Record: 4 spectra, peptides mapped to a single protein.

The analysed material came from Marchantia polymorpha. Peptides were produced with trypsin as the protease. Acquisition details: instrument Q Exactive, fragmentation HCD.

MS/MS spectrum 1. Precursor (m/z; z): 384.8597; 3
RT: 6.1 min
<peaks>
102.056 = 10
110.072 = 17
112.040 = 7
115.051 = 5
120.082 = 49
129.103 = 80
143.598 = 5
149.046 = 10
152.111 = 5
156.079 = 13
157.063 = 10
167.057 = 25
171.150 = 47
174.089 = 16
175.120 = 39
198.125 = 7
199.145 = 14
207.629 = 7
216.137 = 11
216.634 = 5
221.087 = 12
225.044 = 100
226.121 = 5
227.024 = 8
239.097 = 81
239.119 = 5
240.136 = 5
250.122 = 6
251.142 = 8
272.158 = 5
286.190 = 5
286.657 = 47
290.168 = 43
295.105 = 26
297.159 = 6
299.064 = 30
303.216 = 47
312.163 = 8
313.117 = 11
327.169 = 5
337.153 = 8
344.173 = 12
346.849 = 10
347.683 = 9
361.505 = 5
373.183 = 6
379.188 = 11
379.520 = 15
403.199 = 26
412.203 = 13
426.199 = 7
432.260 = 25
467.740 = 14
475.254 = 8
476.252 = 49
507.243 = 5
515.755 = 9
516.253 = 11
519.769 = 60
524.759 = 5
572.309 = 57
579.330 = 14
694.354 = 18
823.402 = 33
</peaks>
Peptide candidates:
#1 NSKEDFEKR: confident, 99%
Marked peaks: 175.12 [y1 +R], 303.22 [y2 +K], 152.11 [y2 2+], 432.26 [y3 +E], 216.63 [y3 2+], 579.33 [y4 +F], 290.17 [y4 2+], 694.35 [y5 +D], 347.68 [y5 2+], 823.40 [y6 +E], 412.20 [y6 2+], 476.25 [y7 2+ +K], 519.77 [y8 2+ +S], 346.85 [y8 3+], 286.19 [y2-NH3], 143.60 [y2-NH3 2+], 207.63 [y3-H2O 2+], 403.20 [y6-H2O 2+], 467.74 [y7-NH3 2+], 174.09 [a2], 379.19 [p-NH3 3+], 102.06 [Imm-E], 120.08 [Imm-F], 379.52 [p-NH3 3+ M+1]

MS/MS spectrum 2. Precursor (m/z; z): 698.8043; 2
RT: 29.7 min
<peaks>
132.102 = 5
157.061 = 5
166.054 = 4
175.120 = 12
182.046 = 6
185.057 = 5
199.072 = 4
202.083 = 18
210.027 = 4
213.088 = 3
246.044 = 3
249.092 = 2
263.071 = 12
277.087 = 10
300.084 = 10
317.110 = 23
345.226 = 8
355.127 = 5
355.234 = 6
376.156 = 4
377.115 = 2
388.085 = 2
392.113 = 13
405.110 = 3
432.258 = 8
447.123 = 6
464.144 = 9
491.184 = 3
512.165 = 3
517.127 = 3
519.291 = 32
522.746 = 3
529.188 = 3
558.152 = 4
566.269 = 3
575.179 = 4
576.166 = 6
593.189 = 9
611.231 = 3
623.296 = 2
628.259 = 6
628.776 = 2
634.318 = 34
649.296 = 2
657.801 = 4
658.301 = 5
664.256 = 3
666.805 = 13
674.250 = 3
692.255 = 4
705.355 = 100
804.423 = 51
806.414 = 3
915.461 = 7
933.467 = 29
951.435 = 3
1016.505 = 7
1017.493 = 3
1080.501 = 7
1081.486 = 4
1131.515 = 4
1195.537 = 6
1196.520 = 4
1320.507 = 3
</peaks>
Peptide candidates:
#1 SNDM(ox)EVADSSGIR: confident, 99%
Marked peaks: 175.12 [y1 +R], 345.23 [y3 +GI], 432.26 [y4 +S], 519.29 [y5 +S], 634.32 [y6 +D], 705.36 [y7 +A], 804.42 [y8 +V], 933.47 [y9 +E], 1080.50 [y10 +M(ox)], 1195.54 [y11 +D], 202.08 [b2 +SN], 317.11 [b3 +D], 464.14 [b4 +M(ox)], 593.19 [b5 +E], 692.26 [b6 +V], 915.46 [y9-H2O], 1016.51 [y10-CH4SO], 185.06 [b2-NH3], 300.08 [b3-NH3], 447.12 [b4-NH3], 529.19 [b5-CH4SO], 575.18 [b5-H2O], 576.17 [b5-NH3], 628.26 [b6-CH4SO], 674.25 [b6-H2O], 666.81 [p-CH4SO 2+], 249.09 [internal-M(ox)E-CO], 263.07 [internal-DM(ox)], 277.09 [internal-M(ox)E], 376.16 [internal-M(ox)EV], 377.12 [internal-NDM(ox)], 392.11 [internal-DM(ox)E], 491.18 [internal-DM(ox)EV]

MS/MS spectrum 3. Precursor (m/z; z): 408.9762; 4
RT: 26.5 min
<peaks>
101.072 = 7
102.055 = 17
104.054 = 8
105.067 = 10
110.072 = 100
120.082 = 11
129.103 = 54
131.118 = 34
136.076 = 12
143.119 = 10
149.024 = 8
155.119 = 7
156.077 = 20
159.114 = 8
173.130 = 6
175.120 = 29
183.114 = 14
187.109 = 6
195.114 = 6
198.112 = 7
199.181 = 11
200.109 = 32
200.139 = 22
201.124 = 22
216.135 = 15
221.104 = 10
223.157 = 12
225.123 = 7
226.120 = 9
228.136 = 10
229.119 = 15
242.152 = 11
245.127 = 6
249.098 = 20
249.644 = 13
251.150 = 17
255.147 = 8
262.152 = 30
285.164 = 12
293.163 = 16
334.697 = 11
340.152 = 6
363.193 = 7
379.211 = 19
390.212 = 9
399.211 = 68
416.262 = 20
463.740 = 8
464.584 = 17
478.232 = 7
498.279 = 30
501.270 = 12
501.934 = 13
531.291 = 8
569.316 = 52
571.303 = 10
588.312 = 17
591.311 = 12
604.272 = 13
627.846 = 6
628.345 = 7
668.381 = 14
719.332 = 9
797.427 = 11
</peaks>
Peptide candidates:
#1 LQHLSKEEVAVHSR: confident, 99%
Marked peaks: 175.12 [y1 +R], 262.15 [y2 +S], 399.21 [y3 +H], 200.11 [y3 2+], 498.28 [y4 +V], 249.64 [y4 2+], 569.32 [y5 +A], 285.16 [y5 2+], 668.38 [y6 +V], 334.70 [y6 2+], 797.43 [y7 +E], 463.74 [y8 2+ +E], 571.30 [y10 2+ +SK], 627.85 [y11 2+ +L], 464.58 [y12 3+ +H], 242.15 [b2 +LQ], 379.21 [b3 +H], 245.13 [y2-NH3], 390.21 [y7-H2O 2+], 225.12 [b2-NH3], 173.13 [internal-LS-CO], 183.11 [internal-LS-H2O], 201.12 [internal-LS], 216.14 [internal-SK], 223.16 [internal-HL-CO], 229.12 [internal-EV], 251.15 [internal-HL], 101.07 [Imm-Q], 102.06 [Imm-E], 110.07 [Imm-H], 628.35 [y11 2+ M+1]

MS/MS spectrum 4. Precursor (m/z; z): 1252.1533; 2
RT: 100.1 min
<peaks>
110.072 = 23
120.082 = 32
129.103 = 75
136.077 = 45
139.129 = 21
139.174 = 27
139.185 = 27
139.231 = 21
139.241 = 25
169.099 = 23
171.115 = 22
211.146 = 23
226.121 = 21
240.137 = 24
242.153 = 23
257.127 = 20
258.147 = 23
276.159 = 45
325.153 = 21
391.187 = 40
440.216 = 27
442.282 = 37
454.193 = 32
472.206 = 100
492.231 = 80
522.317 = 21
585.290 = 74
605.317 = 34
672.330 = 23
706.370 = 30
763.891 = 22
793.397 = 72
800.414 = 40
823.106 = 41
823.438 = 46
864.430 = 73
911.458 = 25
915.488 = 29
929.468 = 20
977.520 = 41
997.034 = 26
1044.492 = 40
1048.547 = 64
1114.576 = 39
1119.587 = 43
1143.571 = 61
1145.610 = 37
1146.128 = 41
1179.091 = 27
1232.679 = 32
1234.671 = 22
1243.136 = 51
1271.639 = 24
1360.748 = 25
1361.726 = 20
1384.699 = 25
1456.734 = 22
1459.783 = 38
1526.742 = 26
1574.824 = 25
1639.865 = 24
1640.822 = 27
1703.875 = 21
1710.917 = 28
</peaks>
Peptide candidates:
#1 (ac)-GDKEISKEDVQLAALASTITDEK: probable, 90%
Marked peaks: 276.16 [y2 +EK], 391.19 [y3 +D], 492.23 [y4 +T], 605.32 [y5 +I], 706.37 [y6 +T], 793.40 [y7 +S], 864.43 [y8 +A], 977.52 [y9 +L], 1048.55 [y10 +A], 1119.59 [y11 +A], 1232.68 [y12 +L], 1360.75 [y13 +Q], 1459.78 [y14 +V], 1574.82 [y15 +D], 1703.88 [y16 +E], 472.21 [b4], 585.29 [b5 +I], 672.33 [b6 +S], 800.41 [b7 +K], 929.47 [b8 +E], 1044.49 [b9 +D], 1143.57 [b10 +V], 1384.70 [b12 +QL], 1526.74 [b14 +AA], 763.89 [b14 2+], 1639.87 [b15 +L], 1710.92 [b16 +A], 1114.58 [b21 2+], 1179.09 [b22 2+ +E], 129.10 [y1-H2O], 258.15 [y2-H2O], 325.15 [b3-H2O], 454.19 [b4-H2O], 911.46 [b8-H2O], 1243.14 [p-H2O 2+], 242.15 [internal-QL]

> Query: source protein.
Lunapark zinc ribbon domain-containing protein (AXG93_3217s1540, A0A176VWK3).

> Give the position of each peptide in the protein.
GDKEISKEDVQLAALASTITDEK (2-24), NSKEDFEKR (49-57), LQHLSKEEVAVHSR (58-71), SNDMEVADSSGIR (229-241).

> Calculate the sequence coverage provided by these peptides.
The protein has 425 residues and they cover 59 of them (14%).